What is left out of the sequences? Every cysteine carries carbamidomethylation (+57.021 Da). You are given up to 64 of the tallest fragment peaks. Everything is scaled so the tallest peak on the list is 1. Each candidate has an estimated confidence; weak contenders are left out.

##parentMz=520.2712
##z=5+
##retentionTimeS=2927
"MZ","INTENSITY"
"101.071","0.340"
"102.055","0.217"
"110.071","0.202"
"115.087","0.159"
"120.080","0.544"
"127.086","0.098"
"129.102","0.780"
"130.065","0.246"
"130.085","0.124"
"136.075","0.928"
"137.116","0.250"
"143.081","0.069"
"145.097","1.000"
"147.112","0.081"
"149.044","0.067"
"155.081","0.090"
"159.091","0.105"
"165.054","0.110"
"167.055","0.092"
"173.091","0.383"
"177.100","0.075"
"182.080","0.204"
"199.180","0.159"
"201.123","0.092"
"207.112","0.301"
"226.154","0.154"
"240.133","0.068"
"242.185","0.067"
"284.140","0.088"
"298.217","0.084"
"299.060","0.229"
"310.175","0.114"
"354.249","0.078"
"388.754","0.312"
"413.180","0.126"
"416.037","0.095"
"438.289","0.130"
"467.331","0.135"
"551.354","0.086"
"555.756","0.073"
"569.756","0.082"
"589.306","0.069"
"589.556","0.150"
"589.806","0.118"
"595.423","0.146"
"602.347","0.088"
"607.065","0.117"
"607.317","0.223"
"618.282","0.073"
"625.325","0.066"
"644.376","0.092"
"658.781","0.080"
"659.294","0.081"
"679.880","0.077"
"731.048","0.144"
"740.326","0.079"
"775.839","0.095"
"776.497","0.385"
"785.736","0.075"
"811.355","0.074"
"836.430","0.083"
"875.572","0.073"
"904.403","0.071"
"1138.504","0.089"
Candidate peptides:
1) TAAYGHFGRDSFPWEVPKKLKY (prob. 0.90)
Mods: none
Elemental formula: C124H177N31O31
Monoisotopic mass: 2596.3227 Da
Precursor error: -1.2 ppm
Protein: S-adenosylmethionine synthase isoform type-2 (MAT2A, P31153)
Organism: Homo sapiens
Neutral mass: 2596.320 Da
Order taken from the database: T1-A2, A3-Y4, G5-F12, P13-E15, P17-K18, K19-L20
Fragment annotation: 182.080: y1, 310.175: y2, 551.354: y4, 776.497: y6, 388.754: y6++, 875.572: y7, 438.289: y7++, 644.376: y10++, 731.048: y18+++, 173.091: b2, 155.081: b2-H2O, 145.097: a2, 115.087: int AA-CO, 143.081: int AA, 226.154: int PK, 242.185: int KL, 284.140: int PW, 354.249: int PKK, 413.180: int PWE, 467.331: int PKKL, 595.423: int PKKLK, 102.055: imm E, 110.071: imm H, 120.080: imm F, 136.075: imm Y, 159.091: imm W

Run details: Source organism: Homo sapiens. Experimental condition: material: cell lysate; method: SILAC, Q Exactive; silac pair: MCF-10A vs MCF-7. Fragmentation mode: HCD.